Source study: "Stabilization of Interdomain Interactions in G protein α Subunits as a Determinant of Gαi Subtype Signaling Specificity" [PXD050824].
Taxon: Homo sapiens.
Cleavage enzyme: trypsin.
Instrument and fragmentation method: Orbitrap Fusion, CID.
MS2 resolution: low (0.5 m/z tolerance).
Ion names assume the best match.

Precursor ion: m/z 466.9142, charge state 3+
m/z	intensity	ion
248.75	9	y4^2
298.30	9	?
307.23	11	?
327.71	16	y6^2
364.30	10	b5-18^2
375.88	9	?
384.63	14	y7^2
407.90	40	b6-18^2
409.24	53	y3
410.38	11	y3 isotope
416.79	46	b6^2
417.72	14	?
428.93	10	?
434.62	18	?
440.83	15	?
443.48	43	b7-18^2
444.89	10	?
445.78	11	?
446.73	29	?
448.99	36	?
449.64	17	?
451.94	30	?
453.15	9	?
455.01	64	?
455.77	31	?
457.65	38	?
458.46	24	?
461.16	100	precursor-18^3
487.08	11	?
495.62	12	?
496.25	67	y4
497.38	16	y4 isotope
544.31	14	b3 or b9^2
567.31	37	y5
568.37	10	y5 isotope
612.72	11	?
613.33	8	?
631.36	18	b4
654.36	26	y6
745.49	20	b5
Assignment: (tmt)-LNSSNSASPHR
Assignment confidence: firm, 99%
Alternative assignments: none in contention
Mass error: -0.5 ppm; Intensity explained: 56%; Bond coverage: 5 of 10; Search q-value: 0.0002; From protein: E3 SUMO-protein ligase RanBP2 (RANBP2, P49792); Species: Homo sapiens; Order taken from the database: L1-S4, P9-R11